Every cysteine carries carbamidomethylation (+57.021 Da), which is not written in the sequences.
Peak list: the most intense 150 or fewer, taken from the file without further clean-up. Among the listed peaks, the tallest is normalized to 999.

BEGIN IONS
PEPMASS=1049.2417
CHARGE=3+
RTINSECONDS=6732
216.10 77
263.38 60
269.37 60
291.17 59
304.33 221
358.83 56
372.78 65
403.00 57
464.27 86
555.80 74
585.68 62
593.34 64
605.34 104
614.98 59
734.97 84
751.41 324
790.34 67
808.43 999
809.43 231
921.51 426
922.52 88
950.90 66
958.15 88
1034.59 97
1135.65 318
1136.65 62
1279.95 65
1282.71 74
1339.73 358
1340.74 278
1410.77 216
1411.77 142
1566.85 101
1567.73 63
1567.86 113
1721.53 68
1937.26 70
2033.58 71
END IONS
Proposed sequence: TVPHGLVTPLGSYSGLGVAGFTLLGGTGFLTR
Probability: 90%
Chemical formula: C145H229N37O41; Calculated monoisotopic mass: 3144.6972 Da; Precursor error: +1.9 ppm; Share of listed intensity explained: 73%; Bonds covered: 11 of 31; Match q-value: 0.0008
Interpreted peaks:
ion	m/z
internal-GGT	216.10
y(5)	593.34
b(6)	605.34
y(7)	751.41
y(8)	808.43
y(8) M+1	809.43
y(9)	921.51
y(9) M+1	922.52
y(10)	1034.59
y(11)	1135.65
y(11) M+1	1136.65
y(12)	1282.71
y(13)	1339.73
y(13) M+1	1340.74
y(14)	1410.77
y(14) M+1	1411.77
y(16)	1566.85
y(16) M+1	1567.86

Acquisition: Cleavage enzyme: trypsin. For these measurements the instrument was Q Exactive.